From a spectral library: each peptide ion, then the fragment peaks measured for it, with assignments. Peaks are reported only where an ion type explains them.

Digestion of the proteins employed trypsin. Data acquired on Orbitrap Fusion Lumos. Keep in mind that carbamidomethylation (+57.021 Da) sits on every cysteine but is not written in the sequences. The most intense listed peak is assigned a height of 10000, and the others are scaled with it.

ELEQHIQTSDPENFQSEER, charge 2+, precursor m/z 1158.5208
  1135.497;10000 <y(9)>
  637.291;2445 <b(5)>
  609.297;1428 <a(5)>
  619.279;1423 <b(5)-H2O>
  750.378;1320 <b(6)>
  1438.605;1031 <y(12)>
  909.404;1017 <y(7)>
  1679.742;1010 <y(14)>
  110.071;995 <immonium H>
  1548.642;950 <y(13)-H2O>
  1566.668;888 <y(13)>
  1337.557;853 <y(11)>
  1181.542;704 <b(10)>
  175.119;695 <y(1)>
  732.366;601 <b(6)-H2O>
  1118.476;595 <y(9)-NH3>
  304.160;594 <y(2)>
  223.155;558 <int(HI-CO)>
  878.437;545 <b(7)>
  722.379;526 <a(6)>
  1250.525;511 <y(10)>
  520.234;466 <y(4)>
  795.361;463 <y(6)>
  395.167;429 <int(EQH)>
  379.208;395 <int(QHI)>
  251.150;395 <int(HI)>
  1926.855;352 <y(16)-H2O>
  215.138;346 <a(2)>
  908.918;322 <y(15)++>
  860.420;319 <b(7)-H2O>
  648.288;301 <y(5)>
  243.134;291 <b(2)>
  1163.530;280 <b(10)-H2O>
  258.107;267 <int(EQ)>
  1117.496;266 <y(9)-H2O>
  508.249;259 <int(LEQH)>
  354.165;258 <b(3)-H2O>
  225.123;253 <b(2)-H2O>
  500.234;217 <b(4)>
  240.096;203 <int(EQ-H2O)>
  1816.810;196 <y(15)>
  1164.519;189 <b(10)-NH3>
  372.175;185 <b(3)>
  266.123;179 <int(QH)>
  377.154;171 <int(EQH-H2O)>
  371.190;168 <int(LEQ)>
  480.253;147 <int(HIQT)>
Estimated probability: 99%